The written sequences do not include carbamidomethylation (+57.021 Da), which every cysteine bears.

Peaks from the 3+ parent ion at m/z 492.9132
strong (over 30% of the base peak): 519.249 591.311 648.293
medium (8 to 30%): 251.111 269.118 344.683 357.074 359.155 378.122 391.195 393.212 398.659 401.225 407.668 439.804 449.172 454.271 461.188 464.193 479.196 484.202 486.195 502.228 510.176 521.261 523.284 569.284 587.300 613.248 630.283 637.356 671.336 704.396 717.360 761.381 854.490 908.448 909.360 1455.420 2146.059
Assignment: PIKDDFLEQSER
Conf.: 99%
Mods: none
Chemical formula: C64H101N17O23
Calculated monoisotopic mass: 1475.7256 Da
Precursor error: -5.3 ppm
Cleavages seen: 7 of 11
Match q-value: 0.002
Species: Mus musculus
Precursor neutral mass: 1475.718 Da
Residues whose order the peaks leave open: P1-D4, E11-R12
Assignments: 359.16: int(KDD) | 391.20: y3 | 454.27: b4 | 502.23: y4-NH3 | 519.25: y4 | 569.28: b5 | 587.30: b10²⁺ | 630.28: y5-H2O | 648.29: y5 | 761.38: y6 | 908.45: y7

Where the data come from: Organism(s): Mus musculus. Sample conditions: material: sperm from caudal epididymis; time: 8 weeks old; multiplexed genotypes: Tmem232 knockout and wild type. The proteins were cleaved with trypsin. Data acquired on timsTOF Pro. Fragments with a clear isotope pattern were recalculated as singly charged ions.